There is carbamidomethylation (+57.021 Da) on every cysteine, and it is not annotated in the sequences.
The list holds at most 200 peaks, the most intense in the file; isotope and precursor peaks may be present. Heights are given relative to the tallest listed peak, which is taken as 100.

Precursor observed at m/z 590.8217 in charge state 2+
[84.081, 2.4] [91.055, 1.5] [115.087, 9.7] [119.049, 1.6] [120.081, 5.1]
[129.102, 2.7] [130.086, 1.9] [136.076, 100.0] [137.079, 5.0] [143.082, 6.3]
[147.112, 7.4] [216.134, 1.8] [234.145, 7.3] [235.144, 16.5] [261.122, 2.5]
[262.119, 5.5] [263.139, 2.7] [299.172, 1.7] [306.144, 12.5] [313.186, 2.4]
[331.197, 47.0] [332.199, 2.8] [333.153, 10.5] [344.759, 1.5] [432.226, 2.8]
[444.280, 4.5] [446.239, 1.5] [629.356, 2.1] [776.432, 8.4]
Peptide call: AAYVFNALPSK
ID confidence: 0.99
PTMs: none | Molecular formula: C56H85N13O15 | Monoisotopic mass: 1179.6288 Da | Mass error: +0.0 ppm | Intensity explained: 97% | Bond coverage: 8 of 10 | Observed mass: 1179.629 Da | Order not shown by the fragments: N6-A7
Fragment annotation: K-NH3 immonium (84.08), a2 (115.09), F immonium (120.08), y1-H2O (129.10), y1-NH3 (130.09), Y immonium (136.08), Y immonium isotope (137.08), b2 (143.08), y1 (147.11), y2-H2O (216.13), y2 (234.15), internal-YV-CO (235.14), internal-FN (262.12), internal-YV (263.14), internal-NAL (299.17), b3 (306.14), y3-H2O (313.19), y3 (331.20), y3 isotope (332.20), internal-FNA (333.15), internal-VFNA (432.23), y4 (444.28), internal-FNAL (446.24), y6 (629.36), y7 (776.43)

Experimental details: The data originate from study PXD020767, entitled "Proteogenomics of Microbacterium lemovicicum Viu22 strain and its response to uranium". This sample is of Microbacterium sp. LEw-1055 origin. Conditions of this sample: strain: Viu22. enzyme=trypsin. Data were collected on Q Exactive HF.